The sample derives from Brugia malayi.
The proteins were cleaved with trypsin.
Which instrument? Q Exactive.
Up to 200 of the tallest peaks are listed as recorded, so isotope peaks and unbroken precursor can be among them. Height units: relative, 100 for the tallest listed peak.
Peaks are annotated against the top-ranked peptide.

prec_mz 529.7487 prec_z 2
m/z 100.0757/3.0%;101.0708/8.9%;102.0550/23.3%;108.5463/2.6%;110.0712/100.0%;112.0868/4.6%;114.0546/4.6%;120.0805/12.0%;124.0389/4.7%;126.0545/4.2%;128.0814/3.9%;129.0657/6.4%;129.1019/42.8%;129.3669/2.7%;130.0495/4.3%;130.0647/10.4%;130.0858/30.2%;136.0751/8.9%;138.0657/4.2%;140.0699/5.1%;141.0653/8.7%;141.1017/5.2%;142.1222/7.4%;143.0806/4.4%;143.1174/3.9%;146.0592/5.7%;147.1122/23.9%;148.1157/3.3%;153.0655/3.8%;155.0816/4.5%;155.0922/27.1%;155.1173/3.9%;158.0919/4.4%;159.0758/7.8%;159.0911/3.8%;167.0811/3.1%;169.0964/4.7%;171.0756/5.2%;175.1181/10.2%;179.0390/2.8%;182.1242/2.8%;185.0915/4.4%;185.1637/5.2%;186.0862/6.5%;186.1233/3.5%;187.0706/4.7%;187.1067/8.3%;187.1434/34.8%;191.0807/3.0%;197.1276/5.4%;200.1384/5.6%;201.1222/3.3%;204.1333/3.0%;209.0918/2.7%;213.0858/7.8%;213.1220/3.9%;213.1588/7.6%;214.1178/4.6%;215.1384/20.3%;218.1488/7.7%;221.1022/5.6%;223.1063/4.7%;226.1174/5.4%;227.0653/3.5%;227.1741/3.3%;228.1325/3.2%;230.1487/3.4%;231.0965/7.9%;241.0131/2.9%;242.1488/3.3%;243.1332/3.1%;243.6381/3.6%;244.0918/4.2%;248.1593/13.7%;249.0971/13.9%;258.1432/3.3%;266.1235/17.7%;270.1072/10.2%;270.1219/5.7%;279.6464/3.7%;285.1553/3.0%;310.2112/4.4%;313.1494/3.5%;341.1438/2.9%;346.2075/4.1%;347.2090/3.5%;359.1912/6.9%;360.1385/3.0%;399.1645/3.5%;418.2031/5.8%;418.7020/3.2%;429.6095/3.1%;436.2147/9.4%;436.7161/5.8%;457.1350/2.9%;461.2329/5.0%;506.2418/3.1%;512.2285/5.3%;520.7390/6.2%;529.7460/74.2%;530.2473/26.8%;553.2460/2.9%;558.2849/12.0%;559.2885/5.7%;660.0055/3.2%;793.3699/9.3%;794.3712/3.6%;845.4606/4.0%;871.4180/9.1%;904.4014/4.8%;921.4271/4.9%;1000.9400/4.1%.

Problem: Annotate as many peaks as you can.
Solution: 147.11: y1, 248.16: y2, 506.24: y4, 793.37: y6, 921.43: y7, 266.12: b2, 553.25: b4, 129.10: y1-H2O, 130.09: y1-NH3, 230.15: y2-H2O, 359.19: y3-H2O, 904.40: y7-NH3, 249.10: b2-NH3, 520.74: precursor-H2O++, 529.75: precursor++, 360.14: int(TEE), 101.07: immonium Q, 102.06: immonium E, 110.07: immonium H, 159.09: immonium W, 148.12: y1 isotope, 530.25: precursor++ isotope, 794.37: y6 isotope

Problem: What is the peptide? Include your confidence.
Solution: HQWTEETK
Reliability: confident

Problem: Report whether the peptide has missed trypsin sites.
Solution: No.

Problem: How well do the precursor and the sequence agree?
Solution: Calculation gives m/z 529.7487, hence an error of 0.0 ppm.

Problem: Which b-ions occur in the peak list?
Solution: b2 and b4.